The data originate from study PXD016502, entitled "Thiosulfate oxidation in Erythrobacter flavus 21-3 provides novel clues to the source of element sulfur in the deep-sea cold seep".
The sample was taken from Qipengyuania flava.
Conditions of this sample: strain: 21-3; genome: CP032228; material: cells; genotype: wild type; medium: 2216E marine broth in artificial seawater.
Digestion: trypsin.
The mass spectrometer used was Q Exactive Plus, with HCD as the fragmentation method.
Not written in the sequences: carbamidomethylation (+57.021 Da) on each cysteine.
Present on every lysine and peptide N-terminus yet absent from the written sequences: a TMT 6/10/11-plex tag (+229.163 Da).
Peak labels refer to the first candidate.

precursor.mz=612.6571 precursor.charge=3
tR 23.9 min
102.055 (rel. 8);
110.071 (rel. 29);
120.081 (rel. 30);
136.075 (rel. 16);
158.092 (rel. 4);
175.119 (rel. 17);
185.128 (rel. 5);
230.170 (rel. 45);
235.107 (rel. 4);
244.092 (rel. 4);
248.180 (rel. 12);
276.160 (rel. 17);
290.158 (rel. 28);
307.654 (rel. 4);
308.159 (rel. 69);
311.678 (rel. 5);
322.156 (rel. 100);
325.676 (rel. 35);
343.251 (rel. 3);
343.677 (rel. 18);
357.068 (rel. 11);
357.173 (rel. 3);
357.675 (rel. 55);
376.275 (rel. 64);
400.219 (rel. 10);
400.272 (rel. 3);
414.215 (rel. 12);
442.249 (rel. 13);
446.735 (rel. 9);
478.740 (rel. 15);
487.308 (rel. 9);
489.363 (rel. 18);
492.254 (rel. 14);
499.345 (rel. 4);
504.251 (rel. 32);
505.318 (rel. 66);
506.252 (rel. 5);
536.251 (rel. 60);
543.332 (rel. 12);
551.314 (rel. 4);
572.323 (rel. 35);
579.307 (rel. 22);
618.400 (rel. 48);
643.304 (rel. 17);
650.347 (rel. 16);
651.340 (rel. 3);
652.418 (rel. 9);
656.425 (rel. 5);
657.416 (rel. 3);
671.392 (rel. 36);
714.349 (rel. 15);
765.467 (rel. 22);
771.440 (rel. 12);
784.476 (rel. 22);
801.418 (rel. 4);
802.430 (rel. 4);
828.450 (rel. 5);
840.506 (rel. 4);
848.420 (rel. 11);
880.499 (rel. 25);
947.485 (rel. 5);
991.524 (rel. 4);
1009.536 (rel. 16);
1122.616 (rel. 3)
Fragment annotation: 322.156 b3++; 505.318 y2; 376.275 y1; 536.251 b7++; 357.675 b4++; 618.400 y3; 230.170 intact tag; 120.081 Imm-F; 110.071 Imm-H; 880.499 y5; 579.307 b3-CH4SO; 765.467 y4; 643.304 b3; 1009.536 y6; 650.347 b4-CH4SO; 714.349 b4; 478.740 b6++; 442.249 b2-CH4SO; 414.215 b5++; 487.308 y2-H2O; 102.055 Imm-E; 506.252 b2; 185.128 internal-AL; 991.524 y6-H2O; 1122.616 y7
Proposed peptides:
1) M(ox)EHALEDFLEK [99%]
Elemental formula: C76[13C]8H132N16[15N]2O25S | Theoretical neutral mass: 1834.9541 Da | Precursor mass error: -2.5 ppm | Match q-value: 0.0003 | Source protein: Uncharacterized protein (D0Y83_00350, A0A5P6N9R7) | Organism: Qipengyuania flava | Residues the ladder does not order: M1-E2